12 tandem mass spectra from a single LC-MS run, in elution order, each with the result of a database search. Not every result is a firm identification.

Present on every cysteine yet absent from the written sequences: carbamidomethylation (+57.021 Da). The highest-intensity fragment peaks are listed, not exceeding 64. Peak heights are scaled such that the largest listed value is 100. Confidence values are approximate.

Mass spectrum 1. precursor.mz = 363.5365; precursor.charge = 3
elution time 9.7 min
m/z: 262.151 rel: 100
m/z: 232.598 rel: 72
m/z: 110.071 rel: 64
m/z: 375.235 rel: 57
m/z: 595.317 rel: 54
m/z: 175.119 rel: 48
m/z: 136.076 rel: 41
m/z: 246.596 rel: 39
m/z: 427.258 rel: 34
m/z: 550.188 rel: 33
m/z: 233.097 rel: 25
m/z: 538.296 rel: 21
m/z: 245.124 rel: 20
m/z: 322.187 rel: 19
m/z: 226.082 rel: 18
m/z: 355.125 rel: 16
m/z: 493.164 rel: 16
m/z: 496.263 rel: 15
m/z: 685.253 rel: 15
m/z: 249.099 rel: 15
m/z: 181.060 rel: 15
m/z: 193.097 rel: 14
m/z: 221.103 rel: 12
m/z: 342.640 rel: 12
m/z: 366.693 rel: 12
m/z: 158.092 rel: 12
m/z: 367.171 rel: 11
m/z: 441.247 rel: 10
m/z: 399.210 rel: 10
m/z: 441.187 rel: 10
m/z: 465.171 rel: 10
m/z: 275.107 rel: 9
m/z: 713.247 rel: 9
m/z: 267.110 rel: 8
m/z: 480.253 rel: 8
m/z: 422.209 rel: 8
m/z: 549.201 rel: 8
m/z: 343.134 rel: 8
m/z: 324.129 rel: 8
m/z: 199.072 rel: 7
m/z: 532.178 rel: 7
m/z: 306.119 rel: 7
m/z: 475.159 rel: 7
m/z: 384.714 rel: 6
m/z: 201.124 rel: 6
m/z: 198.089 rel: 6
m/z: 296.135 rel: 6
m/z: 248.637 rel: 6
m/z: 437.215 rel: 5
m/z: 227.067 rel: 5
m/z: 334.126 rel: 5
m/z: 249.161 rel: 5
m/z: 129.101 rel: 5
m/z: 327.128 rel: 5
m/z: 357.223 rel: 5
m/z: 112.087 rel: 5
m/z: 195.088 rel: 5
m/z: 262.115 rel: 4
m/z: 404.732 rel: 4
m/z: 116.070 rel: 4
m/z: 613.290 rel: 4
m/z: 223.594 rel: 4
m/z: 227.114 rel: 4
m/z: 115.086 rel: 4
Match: ASHALLPSHR 98%
Ions assigned: 175.119 y1, 399.210 y3, 496.263 y4, 248.637 y4²⁺, 296.135 b3, 367.171 b4, 480.253 b5, 158.092 y1-NH3, 110.071 immonium H, 112.087 immonium R-NH3

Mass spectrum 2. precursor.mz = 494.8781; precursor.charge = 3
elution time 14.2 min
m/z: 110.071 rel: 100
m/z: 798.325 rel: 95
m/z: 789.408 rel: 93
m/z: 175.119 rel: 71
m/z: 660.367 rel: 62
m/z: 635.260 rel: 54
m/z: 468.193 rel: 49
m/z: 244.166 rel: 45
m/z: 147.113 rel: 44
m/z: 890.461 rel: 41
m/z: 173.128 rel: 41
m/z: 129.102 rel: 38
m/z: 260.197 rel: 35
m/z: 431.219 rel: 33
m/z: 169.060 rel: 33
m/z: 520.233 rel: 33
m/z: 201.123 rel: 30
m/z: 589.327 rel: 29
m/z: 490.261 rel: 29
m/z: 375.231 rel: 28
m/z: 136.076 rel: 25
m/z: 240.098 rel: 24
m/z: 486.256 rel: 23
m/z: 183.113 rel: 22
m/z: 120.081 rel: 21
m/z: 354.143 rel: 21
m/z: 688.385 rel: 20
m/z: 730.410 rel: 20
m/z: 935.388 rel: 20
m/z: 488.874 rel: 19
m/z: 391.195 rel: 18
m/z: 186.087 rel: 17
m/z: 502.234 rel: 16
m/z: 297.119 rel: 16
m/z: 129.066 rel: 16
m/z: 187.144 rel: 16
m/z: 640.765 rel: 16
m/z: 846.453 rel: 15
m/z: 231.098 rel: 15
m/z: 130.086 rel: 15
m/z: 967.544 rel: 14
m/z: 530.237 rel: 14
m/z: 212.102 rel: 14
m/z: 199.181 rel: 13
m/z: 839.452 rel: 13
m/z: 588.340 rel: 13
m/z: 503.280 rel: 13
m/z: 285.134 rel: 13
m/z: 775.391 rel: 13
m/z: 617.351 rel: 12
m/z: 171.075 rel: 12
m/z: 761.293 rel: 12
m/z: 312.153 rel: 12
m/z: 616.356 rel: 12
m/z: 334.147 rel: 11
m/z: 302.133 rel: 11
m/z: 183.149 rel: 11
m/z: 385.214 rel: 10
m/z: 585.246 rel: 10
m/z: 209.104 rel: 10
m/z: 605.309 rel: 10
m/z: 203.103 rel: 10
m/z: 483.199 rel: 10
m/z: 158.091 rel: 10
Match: QGQSFHYDETDR 99%
Ions assigned: 175.119 y1, 391.195 y3, 520.233 y4, 635.260 y5, 798.325 y6, 935.388 y7, 468.193 y7²⁺, 585.246 y9²⁺, 186.087 b2, 502.234 y4-H2O, 640.765 y10-NH3²⁺, 169.060 b2-NH3, 297.119 b3-NH3, 530.237 b5-H2O, 334.147 b6-H2O²⁺, 158.091 a2, 488.874 prec-H2O³⁺, 110.071 immonium H, 120.081 immonium F, 136.076 immonium Y
Apparently also in the isolation window: VTEAVDVTR, charge 2, m/z 495.26; its peaks: 201.123 b2, 490.261 y4, 589.327 y5, 660.367 y6, 789.408 y7, 890.461 y8

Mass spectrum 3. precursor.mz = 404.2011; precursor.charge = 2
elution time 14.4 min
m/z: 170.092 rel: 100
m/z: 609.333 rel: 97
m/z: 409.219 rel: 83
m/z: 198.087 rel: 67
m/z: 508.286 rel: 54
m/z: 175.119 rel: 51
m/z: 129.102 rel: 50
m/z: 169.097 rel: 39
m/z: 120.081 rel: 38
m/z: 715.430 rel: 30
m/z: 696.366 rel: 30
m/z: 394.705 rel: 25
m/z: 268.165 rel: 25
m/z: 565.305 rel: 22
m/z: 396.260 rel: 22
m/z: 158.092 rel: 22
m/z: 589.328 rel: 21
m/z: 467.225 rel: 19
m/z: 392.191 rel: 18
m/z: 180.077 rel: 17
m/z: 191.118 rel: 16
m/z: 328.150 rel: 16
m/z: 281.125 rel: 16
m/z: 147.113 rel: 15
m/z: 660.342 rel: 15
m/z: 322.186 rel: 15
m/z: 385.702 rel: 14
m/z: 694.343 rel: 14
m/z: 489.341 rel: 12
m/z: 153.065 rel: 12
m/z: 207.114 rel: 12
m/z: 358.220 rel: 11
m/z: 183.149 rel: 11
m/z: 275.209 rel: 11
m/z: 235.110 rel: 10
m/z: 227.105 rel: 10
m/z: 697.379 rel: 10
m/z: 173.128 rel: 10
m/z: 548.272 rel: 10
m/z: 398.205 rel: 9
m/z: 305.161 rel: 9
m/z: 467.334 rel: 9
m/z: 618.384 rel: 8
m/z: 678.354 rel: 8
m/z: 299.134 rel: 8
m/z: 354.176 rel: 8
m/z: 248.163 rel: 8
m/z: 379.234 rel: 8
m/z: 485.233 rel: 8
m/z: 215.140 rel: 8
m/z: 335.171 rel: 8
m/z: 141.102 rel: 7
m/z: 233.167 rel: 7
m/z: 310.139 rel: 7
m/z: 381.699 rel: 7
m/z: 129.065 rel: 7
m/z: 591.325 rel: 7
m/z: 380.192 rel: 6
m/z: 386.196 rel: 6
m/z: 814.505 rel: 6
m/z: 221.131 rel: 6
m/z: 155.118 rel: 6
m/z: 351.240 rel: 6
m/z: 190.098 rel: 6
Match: (-17.03)-QSTVSFR 99%
Ions assigned: 175.119 y1, 322.186 y2, 409.219 y3, 508.286 y4, 609.333 y5, 696.366 y6, 158.092 y1-NH3, 305.161 y2-NH3, 392.191 y3-NH3, 591.325 y5-H2O, 678.354 y6-H2O, 120.081 immonium F

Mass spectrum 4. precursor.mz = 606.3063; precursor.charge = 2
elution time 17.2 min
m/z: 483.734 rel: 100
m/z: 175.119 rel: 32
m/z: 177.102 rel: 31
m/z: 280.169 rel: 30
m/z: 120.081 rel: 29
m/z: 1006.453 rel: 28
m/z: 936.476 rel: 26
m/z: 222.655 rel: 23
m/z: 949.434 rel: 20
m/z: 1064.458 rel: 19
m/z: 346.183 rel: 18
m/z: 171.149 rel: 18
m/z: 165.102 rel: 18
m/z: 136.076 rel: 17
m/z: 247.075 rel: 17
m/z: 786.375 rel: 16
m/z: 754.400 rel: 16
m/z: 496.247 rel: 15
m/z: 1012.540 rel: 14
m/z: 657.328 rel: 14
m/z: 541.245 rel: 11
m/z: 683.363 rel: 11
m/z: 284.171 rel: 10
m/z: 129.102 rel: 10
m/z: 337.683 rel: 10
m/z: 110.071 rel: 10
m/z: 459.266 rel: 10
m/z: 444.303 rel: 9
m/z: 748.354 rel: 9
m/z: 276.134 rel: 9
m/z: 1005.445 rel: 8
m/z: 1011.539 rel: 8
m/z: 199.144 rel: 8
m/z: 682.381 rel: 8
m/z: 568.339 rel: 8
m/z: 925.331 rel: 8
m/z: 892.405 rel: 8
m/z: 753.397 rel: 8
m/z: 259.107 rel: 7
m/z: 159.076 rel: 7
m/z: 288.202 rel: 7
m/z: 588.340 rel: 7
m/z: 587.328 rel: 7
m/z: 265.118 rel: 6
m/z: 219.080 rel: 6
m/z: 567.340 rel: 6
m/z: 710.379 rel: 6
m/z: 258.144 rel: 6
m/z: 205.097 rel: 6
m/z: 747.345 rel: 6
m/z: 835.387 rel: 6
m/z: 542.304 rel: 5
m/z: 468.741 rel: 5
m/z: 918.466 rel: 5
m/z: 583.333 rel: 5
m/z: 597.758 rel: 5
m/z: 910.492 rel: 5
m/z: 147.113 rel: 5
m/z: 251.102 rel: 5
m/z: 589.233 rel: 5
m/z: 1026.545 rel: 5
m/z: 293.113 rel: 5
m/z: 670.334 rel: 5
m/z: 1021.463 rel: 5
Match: FQPETLPDHK 99%
Ions assigned: 147.113 y1, 284.171 y2, 496.247 y4, 710.379 y6, 936.476 y8, 468.741 y8²⁺, 276.134 b2, 129.102 y1-H2O, 918.466 y8-H2O, 259.107 b2-NH3, 110.071 immonium H, 120.081 immonium F

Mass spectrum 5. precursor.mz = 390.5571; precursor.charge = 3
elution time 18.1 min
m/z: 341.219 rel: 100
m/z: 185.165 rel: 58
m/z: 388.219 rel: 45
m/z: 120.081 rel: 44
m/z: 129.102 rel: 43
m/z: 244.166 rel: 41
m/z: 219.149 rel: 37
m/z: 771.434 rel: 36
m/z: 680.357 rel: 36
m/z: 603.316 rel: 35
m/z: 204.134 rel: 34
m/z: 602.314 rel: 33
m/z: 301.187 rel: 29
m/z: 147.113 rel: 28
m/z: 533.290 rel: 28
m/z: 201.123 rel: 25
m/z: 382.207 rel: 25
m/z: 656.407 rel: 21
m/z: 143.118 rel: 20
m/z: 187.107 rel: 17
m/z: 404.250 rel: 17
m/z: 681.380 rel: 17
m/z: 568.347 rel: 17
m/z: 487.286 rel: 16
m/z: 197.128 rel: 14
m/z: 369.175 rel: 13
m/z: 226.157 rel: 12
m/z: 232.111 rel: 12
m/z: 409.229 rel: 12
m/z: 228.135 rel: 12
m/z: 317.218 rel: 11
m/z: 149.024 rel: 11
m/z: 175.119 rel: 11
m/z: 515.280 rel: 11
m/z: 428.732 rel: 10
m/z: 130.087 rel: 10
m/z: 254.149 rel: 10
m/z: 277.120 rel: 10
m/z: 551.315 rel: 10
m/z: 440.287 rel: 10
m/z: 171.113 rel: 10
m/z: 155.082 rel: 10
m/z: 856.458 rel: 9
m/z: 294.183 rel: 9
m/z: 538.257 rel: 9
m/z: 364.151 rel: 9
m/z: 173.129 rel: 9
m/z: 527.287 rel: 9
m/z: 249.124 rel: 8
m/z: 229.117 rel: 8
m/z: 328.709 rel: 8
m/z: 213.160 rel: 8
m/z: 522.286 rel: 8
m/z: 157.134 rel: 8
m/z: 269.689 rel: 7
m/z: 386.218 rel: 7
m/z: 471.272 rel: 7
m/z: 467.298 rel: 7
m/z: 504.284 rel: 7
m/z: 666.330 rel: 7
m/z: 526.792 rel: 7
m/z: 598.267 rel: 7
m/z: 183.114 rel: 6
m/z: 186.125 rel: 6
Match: VEGLDGGLKGPK 99%
Ions assigned: 147.113 y1, 244.166 y2, 301.187 y3, 656.407 y7, 328.709 y7²⁺, 771.434 y8, 386.218 y8²⁺, 471.272 y10²⁺, 229.117 b2, 129.102 y1-H2O, 130.087 y1-NH3, 526.792 y11-H2O²⁺, 527.287 y11-NH3²⁺, 201.123 a2, 228.135 internal GGL
Apparently also in the isolation window: IKAPGVDVSGPK, charge 3, m/z 389.90; its peaks: 388.219 y4, 467.298 b5, 487.286 y5, 602.314 y6

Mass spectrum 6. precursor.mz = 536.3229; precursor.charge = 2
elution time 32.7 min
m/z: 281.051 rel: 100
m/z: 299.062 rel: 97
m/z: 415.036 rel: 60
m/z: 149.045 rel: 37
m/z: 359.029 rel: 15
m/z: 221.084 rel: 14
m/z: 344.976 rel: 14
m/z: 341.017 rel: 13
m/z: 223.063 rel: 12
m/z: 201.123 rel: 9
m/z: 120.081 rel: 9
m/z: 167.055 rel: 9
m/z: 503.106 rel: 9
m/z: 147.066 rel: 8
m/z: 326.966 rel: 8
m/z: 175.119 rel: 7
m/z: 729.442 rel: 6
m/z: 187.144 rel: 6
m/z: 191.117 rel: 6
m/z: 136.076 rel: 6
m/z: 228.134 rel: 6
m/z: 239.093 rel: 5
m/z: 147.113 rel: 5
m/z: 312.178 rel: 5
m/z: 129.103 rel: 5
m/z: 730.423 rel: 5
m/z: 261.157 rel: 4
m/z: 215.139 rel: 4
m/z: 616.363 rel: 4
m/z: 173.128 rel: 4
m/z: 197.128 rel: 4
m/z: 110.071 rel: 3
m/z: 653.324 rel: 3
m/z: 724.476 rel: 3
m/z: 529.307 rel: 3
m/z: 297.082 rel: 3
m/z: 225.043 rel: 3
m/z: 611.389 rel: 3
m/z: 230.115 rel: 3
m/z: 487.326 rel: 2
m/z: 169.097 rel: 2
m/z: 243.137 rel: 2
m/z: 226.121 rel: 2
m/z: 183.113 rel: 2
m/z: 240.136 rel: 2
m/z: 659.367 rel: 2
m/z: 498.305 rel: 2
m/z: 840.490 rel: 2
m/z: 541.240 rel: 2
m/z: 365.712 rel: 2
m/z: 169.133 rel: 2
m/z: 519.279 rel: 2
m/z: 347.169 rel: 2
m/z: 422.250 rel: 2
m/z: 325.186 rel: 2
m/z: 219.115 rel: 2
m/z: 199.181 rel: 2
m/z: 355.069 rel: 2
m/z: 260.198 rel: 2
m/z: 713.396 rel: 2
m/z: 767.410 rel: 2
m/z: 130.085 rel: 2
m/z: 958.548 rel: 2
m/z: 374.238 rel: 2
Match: LTQLELINK 90%
Ions assigned: 147.113 y1, 261.157 y2, 374.238 y3, 487.326 y4, 616.363 y5, 729.442 y6, 958.548 y8, 215.139 b2, 129.103 y1-H2O, 130.085 y1-NH3, 840.490 y7-NH3, 197.128 b2-H2O, 325.186 b3-H2O, 187.144 a2

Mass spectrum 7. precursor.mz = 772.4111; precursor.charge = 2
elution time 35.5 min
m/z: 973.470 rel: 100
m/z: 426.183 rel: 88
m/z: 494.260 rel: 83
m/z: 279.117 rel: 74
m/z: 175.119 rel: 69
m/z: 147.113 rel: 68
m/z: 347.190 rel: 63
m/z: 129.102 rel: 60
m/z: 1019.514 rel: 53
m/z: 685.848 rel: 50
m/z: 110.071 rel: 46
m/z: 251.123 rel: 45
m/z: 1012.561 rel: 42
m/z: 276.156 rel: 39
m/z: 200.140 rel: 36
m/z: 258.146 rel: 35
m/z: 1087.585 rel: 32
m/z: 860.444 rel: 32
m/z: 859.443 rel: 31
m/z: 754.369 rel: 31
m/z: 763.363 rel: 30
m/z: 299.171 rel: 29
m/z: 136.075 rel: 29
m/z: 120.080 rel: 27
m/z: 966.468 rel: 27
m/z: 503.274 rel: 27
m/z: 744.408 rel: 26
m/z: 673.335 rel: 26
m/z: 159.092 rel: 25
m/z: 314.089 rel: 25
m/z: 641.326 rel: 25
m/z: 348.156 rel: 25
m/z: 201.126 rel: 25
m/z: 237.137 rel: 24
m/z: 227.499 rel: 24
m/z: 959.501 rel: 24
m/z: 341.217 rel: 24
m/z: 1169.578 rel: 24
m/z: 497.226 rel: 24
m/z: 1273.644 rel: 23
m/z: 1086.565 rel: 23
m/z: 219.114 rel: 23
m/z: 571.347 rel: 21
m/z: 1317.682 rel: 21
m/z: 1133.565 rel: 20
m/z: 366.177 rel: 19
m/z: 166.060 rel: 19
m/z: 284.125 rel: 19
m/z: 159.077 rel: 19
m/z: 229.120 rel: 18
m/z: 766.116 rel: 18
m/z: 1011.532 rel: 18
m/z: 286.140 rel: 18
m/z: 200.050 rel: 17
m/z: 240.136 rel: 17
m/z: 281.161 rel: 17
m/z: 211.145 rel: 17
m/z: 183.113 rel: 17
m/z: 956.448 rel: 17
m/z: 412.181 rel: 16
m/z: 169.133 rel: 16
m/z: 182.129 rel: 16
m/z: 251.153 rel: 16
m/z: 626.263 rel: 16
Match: KSELLPVEWNSNK 90%
Ions assigned: 147.113 y1, 973.470 y8, 1086.565 y9, 571.347 b5, 129.102 y1-H2O, 956.448 y8-NH3, 159.092 immonium W

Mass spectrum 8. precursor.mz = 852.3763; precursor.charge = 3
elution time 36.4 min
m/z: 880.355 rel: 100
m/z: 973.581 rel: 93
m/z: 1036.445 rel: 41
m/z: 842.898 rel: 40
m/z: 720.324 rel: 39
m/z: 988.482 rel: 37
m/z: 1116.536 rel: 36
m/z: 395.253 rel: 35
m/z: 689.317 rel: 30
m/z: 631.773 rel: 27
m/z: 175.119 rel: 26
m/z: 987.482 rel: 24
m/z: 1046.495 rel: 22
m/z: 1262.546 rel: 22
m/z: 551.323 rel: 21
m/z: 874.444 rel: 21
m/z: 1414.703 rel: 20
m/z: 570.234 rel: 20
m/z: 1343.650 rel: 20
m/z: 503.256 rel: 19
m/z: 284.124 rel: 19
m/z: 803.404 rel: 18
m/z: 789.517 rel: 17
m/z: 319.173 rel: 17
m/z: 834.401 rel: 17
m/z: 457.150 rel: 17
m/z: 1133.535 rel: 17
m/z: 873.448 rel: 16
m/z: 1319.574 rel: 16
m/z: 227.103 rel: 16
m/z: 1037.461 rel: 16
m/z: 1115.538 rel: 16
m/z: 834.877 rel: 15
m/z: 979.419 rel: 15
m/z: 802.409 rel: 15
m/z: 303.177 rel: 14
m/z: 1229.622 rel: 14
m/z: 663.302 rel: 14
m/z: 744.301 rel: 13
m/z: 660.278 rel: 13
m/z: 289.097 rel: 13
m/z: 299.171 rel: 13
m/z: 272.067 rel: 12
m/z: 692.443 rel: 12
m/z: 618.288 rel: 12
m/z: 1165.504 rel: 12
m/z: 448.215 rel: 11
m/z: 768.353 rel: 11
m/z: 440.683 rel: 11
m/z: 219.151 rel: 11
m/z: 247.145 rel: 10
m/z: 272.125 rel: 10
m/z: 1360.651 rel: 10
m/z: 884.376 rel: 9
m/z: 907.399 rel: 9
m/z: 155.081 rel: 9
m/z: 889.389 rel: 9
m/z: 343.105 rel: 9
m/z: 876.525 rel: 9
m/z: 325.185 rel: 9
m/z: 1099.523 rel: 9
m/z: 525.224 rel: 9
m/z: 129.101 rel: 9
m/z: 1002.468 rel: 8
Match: VAQACFETLSEGPEGVCGSQESGR 99%
Ions assigned: 175.119 y1, 319.173 y3, 448.215 y4, 663.302 y6, 720.324 y7, 880.355 y8, 440.683 y8²⁺, 979.419 y9, 1036.445 y10, 1165.504 y11, 1262.546 y12, 631.773 y12²⁺, 1319.574 y13, 660.278 y13²⁺, 299.171 b3, 907.399 b8, 889.389 b8-H2O, 1002.468 b9-H2O, 284.124 internal EGP

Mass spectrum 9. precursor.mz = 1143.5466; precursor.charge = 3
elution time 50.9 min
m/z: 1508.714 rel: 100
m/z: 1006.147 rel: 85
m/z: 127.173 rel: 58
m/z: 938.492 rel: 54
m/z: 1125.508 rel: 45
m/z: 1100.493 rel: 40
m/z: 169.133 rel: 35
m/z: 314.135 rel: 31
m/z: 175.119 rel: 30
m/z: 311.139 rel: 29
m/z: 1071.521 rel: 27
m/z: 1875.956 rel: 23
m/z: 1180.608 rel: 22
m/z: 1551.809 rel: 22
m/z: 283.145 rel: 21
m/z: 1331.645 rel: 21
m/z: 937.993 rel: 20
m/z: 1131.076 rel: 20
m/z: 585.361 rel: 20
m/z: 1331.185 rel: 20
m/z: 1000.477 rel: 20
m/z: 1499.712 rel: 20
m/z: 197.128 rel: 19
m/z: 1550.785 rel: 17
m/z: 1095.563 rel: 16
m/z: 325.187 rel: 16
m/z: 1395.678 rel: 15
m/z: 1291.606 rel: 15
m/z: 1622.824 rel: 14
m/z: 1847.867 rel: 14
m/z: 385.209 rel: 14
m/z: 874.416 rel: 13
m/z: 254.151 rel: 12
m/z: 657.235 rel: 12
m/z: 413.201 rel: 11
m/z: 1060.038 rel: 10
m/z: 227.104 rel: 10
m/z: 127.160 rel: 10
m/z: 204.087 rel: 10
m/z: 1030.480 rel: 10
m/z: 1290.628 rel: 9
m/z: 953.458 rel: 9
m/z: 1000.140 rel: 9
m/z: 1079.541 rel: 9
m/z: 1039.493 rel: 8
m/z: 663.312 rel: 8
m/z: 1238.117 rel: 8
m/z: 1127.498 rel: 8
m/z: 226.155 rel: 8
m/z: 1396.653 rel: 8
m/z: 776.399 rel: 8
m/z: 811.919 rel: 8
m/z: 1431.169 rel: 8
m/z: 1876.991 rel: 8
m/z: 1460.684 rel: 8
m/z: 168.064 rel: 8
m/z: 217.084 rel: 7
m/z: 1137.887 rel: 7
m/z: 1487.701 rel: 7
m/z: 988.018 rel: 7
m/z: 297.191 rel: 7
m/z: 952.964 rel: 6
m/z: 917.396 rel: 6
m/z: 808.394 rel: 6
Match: TDPVPEEGEDVAATIGATETLSEEEREELRR 90%
Ions assigned: 175.119 y1, 952.964 y16²⁺, 1060.038 y18²⁺, 1095.563 y19²⁺, 1131.076 y20²⁺, 1180.608 y21²⁺, 1238.117 y22²⁺, 1395.678 y25²⁺, 1508.714 y27²⁺, 1071.521 y29³⁺, 217.084 b2, 314.135 b3, 413.201 b4, 1499.712 y27-H2O²⁺, 385.209 a4, 1137.887 prec-NH3³⁺, 657.235 internal PEEGED, 953.458 y16²⁺ 13C

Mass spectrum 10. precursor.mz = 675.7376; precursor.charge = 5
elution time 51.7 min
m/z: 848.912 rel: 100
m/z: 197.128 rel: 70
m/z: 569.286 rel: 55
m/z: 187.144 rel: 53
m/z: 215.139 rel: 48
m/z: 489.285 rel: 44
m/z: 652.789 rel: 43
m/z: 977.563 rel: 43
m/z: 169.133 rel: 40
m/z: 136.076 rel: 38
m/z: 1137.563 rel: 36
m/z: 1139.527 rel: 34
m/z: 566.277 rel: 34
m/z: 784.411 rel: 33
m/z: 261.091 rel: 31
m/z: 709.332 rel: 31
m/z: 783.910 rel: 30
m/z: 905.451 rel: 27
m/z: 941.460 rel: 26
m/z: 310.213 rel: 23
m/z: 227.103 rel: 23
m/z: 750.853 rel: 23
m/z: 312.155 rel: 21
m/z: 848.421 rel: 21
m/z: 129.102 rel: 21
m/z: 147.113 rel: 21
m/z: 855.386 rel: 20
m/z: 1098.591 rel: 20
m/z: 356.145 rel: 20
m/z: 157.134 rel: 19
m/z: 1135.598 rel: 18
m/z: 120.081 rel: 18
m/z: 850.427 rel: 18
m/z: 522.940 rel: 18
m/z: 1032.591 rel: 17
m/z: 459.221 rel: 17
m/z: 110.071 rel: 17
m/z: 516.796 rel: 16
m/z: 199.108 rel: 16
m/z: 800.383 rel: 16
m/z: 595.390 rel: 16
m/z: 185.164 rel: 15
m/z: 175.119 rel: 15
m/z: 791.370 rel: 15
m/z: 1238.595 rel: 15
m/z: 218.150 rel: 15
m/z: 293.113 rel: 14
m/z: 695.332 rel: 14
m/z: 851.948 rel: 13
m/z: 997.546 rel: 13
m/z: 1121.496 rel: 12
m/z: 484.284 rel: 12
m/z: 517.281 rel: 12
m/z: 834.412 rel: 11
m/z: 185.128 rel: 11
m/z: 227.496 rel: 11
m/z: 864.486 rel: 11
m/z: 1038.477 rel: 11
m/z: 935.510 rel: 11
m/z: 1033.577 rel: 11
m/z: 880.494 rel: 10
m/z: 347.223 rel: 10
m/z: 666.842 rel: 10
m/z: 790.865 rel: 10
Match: KMGEDMHTIGFGIYEVPEELTGQTNIHLSK 90%
Ions assigned: 147.113 y1, 347.223 y3, 484.284 y4, 997.546 y9, 1098.591 y10, 783.910 y14²⁺, 522.940 y14³⁺, 652.789 b12²⁺, 709.332 b13²⁺, 790.865 b14²⁺, 855.386 b15²⁺, 129.102 y1-H2O, 110.071 immonium H, 120.081 immonium F, 136.076 immonium Y, 784.411 y14²⁺ 13C, 791.370 b14²⁺ 13C

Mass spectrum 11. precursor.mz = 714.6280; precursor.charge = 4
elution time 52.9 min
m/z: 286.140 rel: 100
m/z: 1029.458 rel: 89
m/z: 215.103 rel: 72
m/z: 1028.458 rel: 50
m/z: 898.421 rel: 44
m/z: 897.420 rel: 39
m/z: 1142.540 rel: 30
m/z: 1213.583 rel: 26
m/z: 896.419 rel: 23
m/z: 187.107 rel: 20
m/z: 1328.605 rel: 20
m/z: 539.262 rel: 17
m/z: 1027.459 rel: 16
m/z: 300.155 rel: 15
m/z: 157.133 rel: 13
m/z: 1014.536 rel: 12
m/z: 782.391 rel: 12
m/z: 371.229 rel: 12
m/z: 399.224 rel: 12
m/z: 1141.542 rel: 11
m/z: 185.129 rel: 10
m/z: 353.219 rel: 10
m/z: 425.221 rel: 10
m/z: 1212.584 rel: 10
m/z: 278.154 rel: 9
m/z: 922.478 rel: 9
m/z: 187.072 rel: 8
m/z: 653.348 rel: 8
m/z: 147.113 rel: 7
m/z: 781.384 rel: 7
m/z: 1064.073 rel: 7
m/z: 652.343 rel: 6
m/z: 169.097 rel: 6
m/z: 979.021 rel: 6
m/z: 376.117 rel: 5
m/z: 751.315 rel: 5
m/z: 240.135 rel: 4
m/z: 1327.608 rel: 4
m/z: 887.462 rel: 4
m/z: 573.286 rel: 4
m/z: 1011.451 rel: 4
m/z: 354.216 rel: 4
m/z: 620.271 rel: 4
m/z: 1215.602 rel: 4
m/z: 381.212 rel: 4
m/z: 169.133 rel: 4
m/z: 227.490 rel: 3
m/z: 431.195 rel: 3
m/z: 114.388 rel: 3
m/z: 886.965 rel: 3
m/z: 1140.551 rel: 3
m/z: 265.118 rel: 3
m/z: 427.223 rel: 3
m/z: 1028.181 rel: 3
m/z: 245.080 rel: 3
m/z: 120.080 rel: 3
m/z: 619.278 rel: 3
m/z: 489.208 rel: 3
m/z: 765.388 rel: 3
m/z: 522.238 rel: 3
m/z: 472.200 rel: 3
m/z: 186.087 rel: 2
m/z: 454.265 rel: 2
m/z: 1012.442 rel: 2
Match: SQNASLQVAIADAEQRGELALKDAQTK 60%; or other 40%
Ions assigned: 147.113 y1, 886.965 y16²⁺, 922.478 y17²⁺, 979.021 y18²⁺, 1014.536 y19²⁺, 1064.073 y20²⁺, 887.462 y16²⁺ 13C
Apparently also in the isolation window: VDALMDEINFMK, charge 2, m/z 713.34; its peaks: 215.103 b2, 278.154 y2, 286.140 b3, 399.224 b4, 425.221 y3, 539.262 y4, 896.419 y7, 1027.459 y8

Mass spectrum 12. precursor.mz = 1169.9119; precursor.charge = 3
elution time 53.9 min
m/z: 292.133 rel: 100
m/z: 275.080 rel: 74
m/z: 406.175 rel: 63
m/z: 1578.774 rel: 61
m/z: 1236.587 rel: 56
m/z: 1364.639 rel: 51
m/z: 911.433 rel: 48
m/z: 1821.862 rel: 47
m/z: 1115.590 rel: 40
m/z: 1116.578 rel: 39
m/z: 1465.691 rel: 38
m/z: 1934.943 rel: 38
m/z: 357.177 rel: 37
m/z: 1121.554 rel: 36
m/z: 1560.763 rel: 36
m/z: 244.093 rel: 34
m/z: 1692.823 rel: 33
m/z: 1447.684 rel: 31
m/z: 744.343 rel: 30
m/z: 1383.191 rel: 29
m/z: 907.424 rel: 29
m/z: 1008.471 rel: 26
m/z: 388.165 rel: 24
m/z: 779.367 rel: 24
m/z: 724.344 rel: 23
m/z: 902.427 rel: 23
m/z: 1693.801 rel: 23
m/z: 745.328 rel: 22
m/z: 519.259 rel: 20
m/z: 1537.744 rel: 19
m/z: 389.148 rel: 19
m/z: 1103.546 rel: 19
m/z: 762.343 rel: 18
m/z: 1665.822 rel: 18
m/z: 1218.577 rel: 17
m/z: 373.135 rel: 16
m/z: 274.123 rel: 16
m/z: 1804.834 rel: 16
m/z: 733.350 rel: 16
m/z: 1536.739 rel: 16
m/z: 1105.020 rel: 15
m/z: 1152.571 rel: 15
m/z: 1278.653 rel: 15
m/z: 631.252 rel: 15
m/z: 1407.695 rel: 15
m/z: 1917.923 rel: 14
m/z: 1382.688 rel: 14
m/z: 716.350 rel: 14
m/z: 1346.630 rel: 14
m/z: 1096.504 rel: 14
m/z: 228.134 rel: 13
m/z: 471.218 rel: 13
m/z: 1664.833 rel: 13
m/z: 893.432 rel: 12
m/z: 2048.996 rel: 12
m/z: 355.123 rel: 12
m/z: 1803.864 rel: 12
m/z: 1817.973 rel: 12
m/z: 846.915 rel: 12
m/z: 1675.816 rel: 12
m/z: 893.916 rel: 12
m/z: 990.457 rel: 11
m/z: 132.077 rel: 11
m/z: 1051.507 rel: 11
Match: FSQMLHPIFEEASNVIKEEYPNANQVVFAR 60%; or other 40%
Ions assigned: 1115.590 y10, 1278.653 y11, 1407.695 y12, 1536.739 y13, 1664.833 y14, 1382.688 y24²⁺, 744.343 b6, 1236.587 b21-H2O²⁺, 716.350 a6, 1383.191 y24²⁺ 13C, 1537.744 y13 13C
Apparently also in the isolation window: EENVGLHQTLDQTLNELNCI, charge 2, m/z 1170.56; its peaks: 292.133 y2, 373.135 b3, 406.175 y3, 519.259 y4, 762.343 y6, 779.367 b7, 907.424 b8, 1008.471 b9, 1121.554 b10, 1364.639 b12, 1465.691 b13, 1578.774 b14, 1821.862 b16, 1934.943 b17

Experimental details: Species: Bos taurus. The sample: strain: Holstein; material: rumen epithelium. The digesting enzyme was trypsin. Spectra were acquired by HCD fragmentation; the instrument was Q Exactive HF.